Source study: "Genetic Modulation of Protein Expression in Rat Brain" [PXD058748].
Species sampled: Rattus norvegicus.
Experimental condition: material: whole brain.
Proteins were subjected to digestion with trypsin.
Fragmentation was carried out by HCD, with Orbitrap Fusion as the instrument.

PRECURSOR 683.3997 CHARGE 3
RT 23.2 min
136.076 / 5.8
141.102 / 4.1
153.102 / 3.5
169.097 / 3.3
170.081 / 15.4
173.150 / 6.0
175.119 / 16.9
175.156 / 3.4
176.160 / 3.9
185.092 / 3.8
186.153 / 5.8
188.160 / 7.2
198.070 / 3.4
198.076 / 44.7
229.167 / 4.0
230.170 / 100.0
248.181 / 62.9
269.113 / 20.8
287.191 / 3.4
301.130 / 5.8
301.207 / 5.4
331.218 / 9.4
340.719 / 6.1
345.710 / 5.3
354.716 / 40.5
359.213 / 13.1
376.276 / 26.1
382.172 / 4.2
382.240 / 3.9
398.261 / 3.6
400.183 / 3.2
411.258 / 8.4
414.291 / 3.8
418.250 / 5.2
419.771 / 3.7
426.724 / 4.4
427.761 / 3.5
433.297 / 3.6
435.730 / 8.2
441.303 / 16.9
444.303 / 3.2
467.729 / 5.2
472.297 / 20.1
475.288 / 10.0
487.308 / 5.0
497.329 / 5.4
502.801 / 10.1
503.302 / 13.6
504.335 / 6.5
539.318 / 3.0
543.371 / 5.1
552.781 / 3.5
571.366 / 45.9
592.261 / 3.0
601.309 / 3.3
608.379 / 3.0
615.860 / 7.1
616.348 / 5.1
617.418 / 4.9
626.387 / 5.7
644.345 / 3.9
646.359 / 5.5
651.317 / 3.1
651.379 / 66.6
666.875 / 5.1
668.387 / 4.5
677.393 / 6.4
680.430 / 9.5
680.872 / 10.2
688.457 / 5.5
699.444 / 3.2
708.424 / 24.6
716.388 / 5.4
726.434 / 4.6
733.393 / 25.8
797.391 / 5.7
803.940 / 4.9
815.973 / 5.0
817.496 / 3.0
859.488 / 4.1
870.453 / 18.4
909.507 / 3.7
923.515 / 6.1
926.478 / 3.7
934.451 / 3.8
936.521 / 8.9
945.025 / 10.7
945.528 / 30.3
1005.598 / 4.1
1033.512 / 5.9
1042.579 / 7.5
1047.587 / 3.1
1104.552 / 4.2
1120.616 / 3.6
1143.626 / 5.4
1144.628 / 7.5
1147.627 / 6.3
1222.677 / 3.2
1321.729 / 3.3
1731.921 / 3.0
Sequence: [+229.1629]-TSPEK[+229.1629]TEEALQK[+229.1629] (fairly high, 90%)
Modified residues: a TMT 6/10/11-plex tag on the N-terminus, a TMT 6/10/11-plex tag on K5 and a TMT 6/10/11-plex tag on K12; Chemical formula: C81[13C]12H157N18[15N]3O29; Precursor mass error: +0.1 ppm; Cleavages seen: 9 of 11; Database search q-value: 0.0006; Organism: Rattus norvegicus; Observed mass: 2047.177 Da
Interpreted peaks: 376.28 = y1, 504.34 = y2, 617.42 = y3, 688.46 = y4, 817.50 = y5, 1047.59 = y7, 815.97 = y10²⁺, 859.49 = y11²⁺, 331.22 = b1, 418.25 = b2, 644.35 = b4, 616.35 = b7²⁺, 680.87 = b8²⁺, 716.39 = b9²⁺, 487.31 = a3, 677.39 = parent-H2O³⁺, 230.17 = cleaved tag